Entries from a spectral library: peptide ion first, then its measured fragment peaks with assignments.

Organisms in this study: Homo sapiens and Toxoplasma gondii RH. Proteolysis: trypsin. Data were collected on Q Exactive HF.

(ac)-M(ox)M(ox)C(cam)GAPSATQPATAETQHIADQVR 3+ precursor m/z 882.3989
175.119|0.012 [y1]
190.054|0.020 [b1]
308.075|0.016 [internal M(ox)C(cam)]
331.199|0.033
337.089|0.034 [b2]
339.167|0.014
357.180|0.013 [internal PSAT]
365.096|0.034 [internal M(ox)C(cam)G]
376.120|0.012
402.247|0.026 [y3]
410.280|0.016
436.134|0.018 [internal M(ox)C(cam)GA]
438.274|0.024
444.287|0.010
449.212|0.015
463.136|0.071
467.225|0.025
485.237|0.029 [internal PSATQ]
490.269|0.039
497.124|0.012 [b3]
501.307|0.032
507.294|0.038
517.280|0.020 [y4]
523.360|0.027
525.304|0.017
551.361|0.021
554.141|0.043 [b4]
588.311|0.041 [y5]
600.789|0.013
610.397|0.036
620.380|0.047
638.391|0.062
658.303|0.011
677.406|0.013
684.851|0.018 [y12^2]
697.365|0.015
701.396|0.036 [y6]
711.443|0.094
726.377|0.016
731.835|0.036
746.432|0.015
768.893|0.162 [y14^2]
775.354|0.024
823.919|0.056 [y15-H2O^2]
831.578|0.026
831.886|0.076
838.455|0.076 [y7]
863.561|0.073
874.443|0.033 [y16-H2O^2]
941.460|0.160
948.470|0.030
966.517|0.039 [y8]
1002.508|0.044 [y19-NH3^2]
1011.012|0.260 [y19^2]
1023.525|0.057
1067.559|0.100 [y9]
1101.494|0.150
1267.646|0.113 [y11]
1368.701|0.094 [y12]
1536.783|1.000 [y14]
Probability: 0.99

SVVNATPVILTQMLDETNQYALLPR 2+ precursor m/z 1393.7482
175.120|0.016 [y1]
187.108|0.014 [b2]
197.129|0.022 [internal PV]
214.120|0.024 [internal VN]
272.173|0.067 [y2]
285.154|0.017 [internal VNA]
287.134|0.016 [internal NAT]
310.214|0.034 [internal PVI]
385.258|0.059 [y3]
423.182|0.026
455.230|0.039
471.257|0.068 [b5]
555.273|0.055 [b6-NH3]
569.378|0.080 [y5]
625.788|0.056
779.370|0.065
860.506|0.088 [y7]
1076.587|0.151
1181.912|0.135
1204.625|0.474 [y10]
1319.653|0.517 [y11]
1432.740|0.336 [y12]
1563.787|0.312 [y13]
1674.821|0.320 [y14-NH3]
1685.320|0.270
1792.894|1.000 [y15]
1905.959|0.838 [y16]
2215.226|0.431
Probability: 0.99

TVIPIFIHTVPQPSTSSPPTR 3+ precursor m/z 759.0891
136.076|0.011
173.129|0.047 [a2]
185.165|0.012
201.124|0.054 [b2]
211.144|0.011 [internal IP]
226.119|0.015 [internal PQ]
328.188|0.020
358.213|0.037 [internal PIF]
377.214|0.012
392.183|0.010
446.238|0.010
453.249|0.015 [y4-NH3]
465.241|0.017 [y9^2]
470.278|0.051 [y4]
471.304|0.017
492.250|0.011
557.306|0.024 [y5]
580.352|0.028
608.358|0.040 [internal PIFIH]
639.314|0.016
644.339|0.050 [y6]
660.358|0.011
687.347|0.013
691.392|0.091
696.330|0.064
706.390|0.010
709.407|0.041 [internal PIFIHT]
723.421|0.041
728.369|0.014
734.366|0.019
737.375|0.044 [y14-H2O^2]
745.385|0.093 [y7]
750.374|0.027
760.881|0.022
790.465|0.131
796.400|0.080
808.473|0.086
832.423|0.082 [y8]
837.421|0.039
848.408|0.019
878.477|0.019
894.433|0.068
903.551|0.020 [b8-H2O]
911.435|0.183
929.470|0.498 [y9]
972.512|0.102
981.529|0.110 [y18^2]
1000.487|0.040
1024.518|0.141
1033.571|0.035
1054.565|0.058
1082.504|0.059
1136.566|0.062 [y11-H2O]
1154.583|1.000 [y11]
1188.599|0.101
1253.651|0.162 [y12]
1302.613|0.187
1354.694|0.259 [y13]
1491.760|0.243 [y14]
Probability: 0.99

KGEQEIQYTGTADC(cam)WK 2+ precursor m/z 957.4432
159.092|0.048 [imm. W]
297.157|0.042 [b3-H2O]
315.169|0.050 [b3]
319.123|0.044
333.193|0.103 [y2]
426.203|0.077 [b4-NH3]
444.174|0.067 [internal GEQE]
493.224|0.361 [y3]
544.275|0.051 [a5]
555.242|0.136 [b5-NH3]
572.270|0.157 [b5]
599.280|0.038
608.252|0.228 [y4]
622.306|0.038
657.357|0.197 [a6]
668.327|0.110 [b6-NH3]
675.344|0.038
679.289|0.227 [y5]
685.354|0.325 [b6]
702.368|0.069
745.364|0.054
778.365|0.059
780.344|0.121 [y6]
796.388|0.120 [b7-NH3]
802.405|0.045
813.411|0.324 [b7]
819.346|0.038 [y7-H2O]
830.399|0.056
837.359|0.584 [y7]
848.393|0.046
853.415|0.048
856.412|0.037
869.412|0.040
892.441|0.038
900.455|0.736
908.949|0.093
914.199|0.046
914.474|0.092
920.404|0.062 [y8-H2O]
938.405|0.846 [y8]
948.438|0.333 [parent-H2O^2]
976.478|0.365 [b8]
997.473|0.079
1002.487|0.050
1013.537|0.256
1041.484|0.115
1059.510|0.091 [b9-H2O]
1077.528|0.288 [b9]
1083.457|0.139 [y9-H2O]
1084.998|0.253
1101.468|1.000 [y9]
1125.565|0.109
1134.539|0.166 [b10]
1137.540|0.168
1142.579|0.160
1212.507|0.836 [y10-NH3]
1229.530|0.639 [y10]
1234.599|0.116
1327.657|0.198
1342.615|0.574 [y11]
1403.654|0.147 [b13-H2O]
1421.644|0.488
1471.657|0.394 [y12]
1581.700|0.488 [b14]
Probability: 0.99

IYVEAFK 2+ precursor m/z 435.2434
110.072|0.015
120.081|0.080 [imm. F]
129.103|0.063 [y1-H2O]
130.087|0.028 [y1-NH3]
136.076|0.194 [imm. Y]
147.113|0.081 [y1]
175.119|0.063
187.145|0.030
191.118|0.015
201.087|0.016 [internal EA]
201.124|0.032 [internal VE-CO]
207.113|0.076
210.732|0.014
218.149|0.017
229.119|0.103 [internal VE]
235.144|0.075 [internal YV-CO]
244.166|0.018
246.181|0.017
249.160|0.207 [a2]
258.145|0.017
263.139|0.071 [internal YV]
272.172|0.014
277.155|0.063 [b2]
282.145|0.017 [internal VEA-H2O]
294.182|0.217 [y2]
300.155|0.208 [internal VEA]
312.179|0.015
320.124|0.048
348.157|0.038 [internal EAF]
365.220|0.268 [y3]
369.225|0.019
371.241|0.013
378.167|0.045
392.183|0.119 [internal YVE]
408.157|0.012
411.246|0.028
419.232|0.025
425.125|0.019
447.224|0.039 [internal VEAF]
458.308|0.031
463.221|0.149 [internal YVEA]
467.274|0.016
476.250|0.164 [y4-H2O]
482.256|0.018
494.262|0.400 [y4]
506.310|0.017
511.223|0.022
522.315|0.119
524.290|0.041
528.275|0.065
533.292|0.033
555.362|0.046
558.313|0.066
586.364|0.040
588.330|0.041
593.331|0.855 [y5]
611.293|0.056
629.326|0.046
636.330|0.090
653.332|0.051
695.385|0.052
733.409|0.061
743.438|0.152
756.394|1.000 [y6]
Probability: 0.99